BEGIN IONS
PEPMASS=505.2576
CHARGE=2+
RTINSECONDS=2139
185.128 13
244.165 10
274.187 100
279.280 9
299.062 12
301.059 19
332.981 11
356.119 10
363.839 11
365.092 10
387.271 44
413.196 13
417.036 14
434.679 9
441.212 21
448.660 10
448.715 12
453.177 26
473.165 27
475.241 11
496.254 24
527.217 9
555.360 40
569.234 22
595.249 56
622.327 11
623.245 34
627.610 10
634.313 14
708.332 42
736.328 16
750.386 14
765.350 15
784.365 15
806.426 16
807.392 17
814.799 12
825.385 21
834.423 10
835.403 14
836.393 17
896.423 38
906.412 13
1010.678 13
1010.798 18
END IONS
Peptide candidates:
- IAMDPALVR and an aluminium ion in place of three protons (+23.958 Da), position not fixed by the fragments - 0.90
From protein: NADH-ubiquinone oxidoreductase B15 subunit (CTHT_0024350, G0S5C8) | Taxon: Chaetomium thermophilum
Explained peaks: 185.13 b2; 274.19 y2; 387.27 y3; 413.20 y7^2+; 448.72 y8^2+; 496.25 parent-18^2+; 555.36 y5; 595.25 a6; 623.25 b6; 708.33 a7; 736.33 b7; 825.39 y7; 835.40 b8; 896.42 y8

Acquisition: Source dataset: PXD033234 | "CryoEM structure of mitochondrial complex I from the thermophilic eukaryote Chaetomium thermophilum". Species sampled: Thermochaetoides thermophila. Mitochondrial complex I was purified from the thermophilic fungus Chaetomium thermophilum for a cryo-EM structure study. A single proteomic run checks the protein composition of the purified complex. Conditions of this sample: material: purified mitochondrial complex I. Enzymatic digestion was performed using trypsin. Setup: Orbitrap Fusion Lumos, HCD.